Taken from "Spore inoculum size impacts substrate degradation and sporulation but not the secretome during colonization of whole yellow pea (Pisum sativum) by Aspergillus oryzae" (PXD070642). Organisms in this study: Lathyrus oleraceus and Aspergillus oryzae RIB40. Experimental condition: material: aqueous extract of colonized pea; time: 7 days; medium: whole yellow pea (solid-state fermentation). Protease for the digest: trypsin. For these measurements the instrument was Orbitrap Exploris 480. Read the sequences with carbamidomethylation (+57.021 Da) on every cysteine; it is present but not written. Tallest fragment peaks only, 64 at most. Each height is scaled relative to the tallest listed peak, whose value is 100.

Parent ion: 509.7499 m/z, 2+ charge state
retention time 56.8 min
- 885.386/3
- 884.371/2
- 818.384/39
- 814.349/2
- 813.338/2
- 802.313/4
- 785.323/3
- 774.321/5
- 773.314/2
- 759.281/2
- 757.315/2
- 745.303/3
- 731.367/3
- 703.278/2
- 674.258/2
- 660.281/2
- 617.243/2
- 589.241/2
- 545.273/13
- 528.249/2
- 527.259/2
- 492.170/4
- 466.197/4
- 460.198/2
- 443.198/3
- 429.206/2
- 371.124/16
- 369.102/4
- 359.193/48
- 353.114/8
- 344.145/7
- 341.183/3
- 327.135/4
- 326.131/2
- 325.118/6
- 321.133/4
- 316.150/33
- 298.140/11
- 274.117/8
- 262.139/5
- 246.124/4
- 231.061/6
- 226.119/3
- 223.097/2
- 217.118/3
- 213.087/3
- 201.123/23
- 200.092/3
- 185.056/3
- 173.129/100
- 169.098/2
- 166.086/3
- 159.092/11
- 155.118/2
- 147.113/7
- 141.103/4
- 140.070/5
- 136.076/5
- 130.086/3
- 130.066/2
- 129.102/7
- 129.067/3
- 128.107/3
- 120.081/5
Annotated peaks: 129.102 -> y1-H2O | 130.086 -> y1-NH3 | 147.113 -> y1 | 159.092 -> immonium W | 173.129 -> a2 | 201.123 -> b2 | 213.087 -> int(PD) | 246.124 -> int(SW-CO) | 262.139 -> y2 | 274.117 -> int(SW) | 341.183 -> y3-H2O | 359.193 -> y3 | 460.198 -> int(SWW) | 527.259 -> y4-H2O | 528.249 -> y4-NH3 | 545.273 -> y4 | 818.384 -> y6
Proposed sequence: TVSWWPDK
Confidence: 99%
Calculated monoisotopic mass: 1017.4920 Da
Error: -6.6 ppm
Bonds covered: 5 of 7
From protein: DNA, SC111 (AO090701000315, Q2U8S1)
Location: 221-228
Organism: Aspergillus oryzae
Observed mass: 1017.485 Da
Residues whose order the peaks leave open: T1-V2, S3-W4